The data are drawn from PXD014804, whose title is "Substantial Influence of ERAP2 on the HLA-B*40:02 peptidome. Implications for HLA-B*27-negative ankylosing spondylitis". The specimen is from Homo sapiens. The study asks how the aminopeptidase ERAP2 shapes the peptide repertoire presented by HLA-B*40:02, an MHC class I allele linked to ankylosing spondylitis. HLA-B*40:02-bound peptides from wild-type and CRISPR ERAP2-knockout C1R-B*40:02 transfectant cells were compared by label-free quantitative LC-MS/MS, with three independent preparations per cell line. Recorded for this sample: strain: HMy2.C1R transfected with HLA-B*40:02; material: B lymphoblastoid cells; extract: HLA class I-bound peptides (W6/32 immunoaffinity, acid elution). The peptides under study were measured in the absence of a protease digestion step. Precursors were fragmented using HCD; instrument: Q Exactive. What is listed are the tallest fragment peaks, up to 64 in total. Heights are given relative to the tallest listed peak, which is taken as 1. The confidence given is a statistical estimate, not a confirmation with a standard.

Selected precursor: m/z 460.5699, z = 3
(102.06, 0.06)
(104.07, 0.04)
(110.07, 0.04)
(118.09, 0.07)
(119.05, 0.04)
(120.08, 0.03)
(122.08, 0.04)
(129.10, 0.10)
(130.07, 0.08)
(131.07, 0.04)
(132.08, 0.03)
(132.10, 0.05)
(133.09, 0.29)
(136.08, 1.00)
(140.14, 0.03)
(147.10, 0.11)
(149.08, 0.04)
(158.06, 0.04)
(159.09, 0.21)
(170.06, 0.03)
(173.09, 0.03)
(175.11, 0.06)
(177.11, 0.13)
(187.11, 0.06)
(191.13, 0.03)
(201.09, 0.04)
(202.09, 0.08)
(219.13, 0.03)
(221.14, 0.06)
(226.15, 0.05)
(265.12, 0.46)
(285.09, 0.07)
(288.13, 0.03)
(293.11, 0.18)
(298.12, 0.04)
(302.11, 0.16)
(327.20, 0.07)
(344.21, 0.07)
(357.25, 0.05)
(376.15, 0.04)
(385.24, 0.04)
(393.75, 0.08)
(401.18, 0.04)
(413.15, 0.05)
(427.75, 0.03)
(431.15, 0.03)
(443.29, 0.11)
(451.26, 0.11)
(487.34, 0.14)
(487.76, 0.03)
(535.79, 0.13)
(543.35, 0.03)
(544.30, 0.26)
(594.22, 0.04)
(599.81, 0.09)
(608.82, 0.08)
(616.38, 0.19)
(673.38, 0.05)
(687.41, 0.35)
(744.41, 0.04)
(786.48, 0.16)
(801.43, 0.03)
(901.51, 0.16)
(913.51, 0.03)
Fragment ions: 102.06 = E immonium; 132.10 = y1; 136.08 = Y immonium; 159.09 = W immonium; 173.09 = internal AE-CO; 201.09 = internal AE; 265.12 = a2; 293.11 = b2; 302.11 = internal WD; 344.21 = y6++; 393.75 = y7++; 401.18 = internal WDV; 413.15 = internal EWD-H2O; 431.15 = internal EWD; 451.26 = y8++; 487.34 = y4; 535.79 = y9-NH3++; 544.30 = y9++; 594.22 = b4; 599.81 = y10-H2O++; 608.82 = y10++; 616.38 = y5; 687.41 = y6; 786.48 = y7; 901.51 = y8
Suggested sequence: YEWDVAEARKI
Probability correct: 99%
Alternative assignments: none in contention
PTMs: none | Mass error: -0.2 ppm | Bonds covered: 8 of 10 | From protein: Elongation factor 2 (EEF2, P13639) | Residues: 639-649 | Taxon: Homo sapiens | Order not shown by the fragments: A8-K10